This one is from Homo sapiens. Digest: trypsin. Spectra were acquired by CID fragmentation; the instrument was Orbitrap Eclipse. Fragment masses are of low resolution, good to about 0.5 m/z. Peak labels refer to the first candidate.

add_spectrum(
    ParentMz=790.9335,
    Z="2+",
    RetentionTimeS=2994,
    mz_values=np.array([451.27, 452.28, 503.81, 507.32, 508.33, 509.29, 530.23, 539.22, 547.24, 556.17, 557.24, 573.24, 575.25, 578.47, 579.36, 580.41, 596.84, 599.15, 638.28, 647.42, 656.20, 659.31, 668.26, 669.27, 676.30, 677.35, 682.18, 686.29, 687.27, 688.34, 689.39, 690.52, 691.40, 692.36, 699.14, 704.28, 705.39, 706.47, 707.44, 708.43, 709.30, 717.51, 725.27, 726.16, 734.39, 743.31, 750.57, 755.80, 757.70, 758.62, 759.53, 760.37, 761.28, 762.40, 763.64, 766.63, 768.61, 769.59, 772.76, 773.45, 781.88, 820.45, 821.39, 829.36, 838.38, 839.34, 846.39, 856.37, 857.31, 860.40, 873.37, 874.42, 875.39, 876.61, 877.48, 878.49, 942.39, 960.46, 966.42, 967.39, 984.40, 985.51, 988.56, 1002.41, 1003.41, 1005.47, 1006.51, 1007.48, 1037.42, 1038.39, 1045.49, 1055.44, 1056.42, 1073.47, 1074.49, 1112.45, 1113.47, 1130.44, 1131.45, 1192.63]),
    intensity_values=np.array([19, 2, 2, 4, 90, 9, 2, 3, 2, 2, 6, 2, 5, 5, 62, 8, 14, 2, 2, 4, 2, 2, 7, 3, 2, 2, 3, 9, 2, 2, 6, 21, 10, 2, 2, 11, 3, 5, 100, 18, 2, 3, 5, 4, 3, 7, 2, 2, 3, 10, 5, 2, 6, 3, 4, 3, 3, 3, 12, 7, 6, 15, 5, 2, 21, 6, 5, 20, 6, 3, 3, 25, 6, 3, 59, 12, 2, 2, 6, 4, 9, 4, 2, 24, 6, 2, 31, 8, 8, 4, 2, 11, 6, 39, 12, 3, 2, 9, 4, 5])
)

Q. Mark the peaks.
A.
  451.27 y1
  452.28 y1 13C
  508.33 y2
  509.29 y2 13C
  557.24 b5-H2O
  575.25 b5
  579.36 y3
  580.41 y3 13C
  596.84 y8^2
  686.29 b6-H2O
  687.27 b6-H2O 13C
  689.39 y4-H2O
  704.28 b6
  705.39 b6 13C
  707.44 y4
  708.43 y4 13C
  743.31 b7-H2O
  761.28 b7
  762.40 b7 13C
  820.45 y5
  821.39 y5 13C
  856.37 b8-H2O
  857.31 b8-H2O 13C
  874.42 b8
  875.39 b8 13C
  877.48 y6
  878.49 y6 13C
  984.40 b9-H2O
  988.56 y7-H2O
  1002.41 b9
  1003.41 b9 13C
  1006.51 y7
  1007.48 y7 13C
  1055.44 b10-H2O
  1073.47 b10
  1074.49 b10 13C
  1112.45 b11-H2O
  1130.44 b11
  1131.45 b11 13C
  1192.63 y8

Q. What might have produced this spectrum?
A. LSSTWEGIQAGK[TMTpro] (prob. 99%)

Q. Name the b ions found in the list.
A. b5, b6, b7, b8, b9, b10 and b11.